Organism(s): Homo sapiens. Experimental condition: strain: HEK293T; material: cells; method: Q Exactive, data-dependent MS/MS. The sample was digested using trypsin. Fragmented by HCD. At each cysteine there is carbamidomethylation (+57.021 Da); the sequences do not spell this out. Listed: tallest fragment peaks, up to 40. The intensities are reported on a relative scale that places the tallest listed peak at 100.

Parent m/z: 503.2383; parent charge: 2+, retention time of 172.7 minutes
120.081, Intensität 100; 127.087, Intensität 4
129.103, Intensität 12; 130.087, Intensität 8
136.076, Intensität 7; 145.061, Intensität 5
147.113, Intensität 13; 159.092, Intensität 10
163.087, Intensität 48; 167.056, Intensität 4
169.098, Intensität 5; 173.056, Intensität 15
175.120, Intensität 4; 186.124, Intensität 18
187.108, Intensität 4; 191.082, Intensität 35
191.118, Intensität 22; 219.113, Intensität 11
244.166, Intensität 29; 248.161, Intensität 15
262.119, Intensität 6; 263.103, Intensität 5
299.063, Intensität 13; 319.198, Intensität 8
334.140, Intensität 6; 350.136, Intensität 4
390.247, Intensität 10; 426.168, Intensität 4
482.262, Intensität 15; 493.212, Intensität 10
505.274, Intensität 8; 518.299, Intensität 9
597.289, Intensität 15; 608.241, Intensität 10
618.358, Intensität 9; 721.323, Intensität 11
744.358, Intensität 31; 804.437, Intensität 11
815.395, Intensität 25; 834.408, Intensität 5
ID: [Carbamyl]-FAFDYATK 0.99
PTMs: carbamylation on the N-terminus
Theoretical neutral mass: 1004.4603 Da
Precursor mass error: +1.7 ppm
Measured neutral mass: 1004.462 Da
Order not shown by the fragments: none
Marked peaks: 147.113 y1 +K, 248.161 y2 +T, 319.198 y3 +A, 482.262 y4 +Y, 597.289 y5 +D, 744.358 y6 +F, 815.395 y7 +A, 191.082 b1 +[Carbamyl]-F, 262.119 b2 +A, 129.103 y1-18, 130.087 y1-17, 163.087 a1, 191.118 int AF-28, 219.113 int AF, 263.103 int FD, 334.140 int AFD, 350.136 int DYA, 426.168 int FDY, 120.081 Imm-F, 136.076 Imm-Y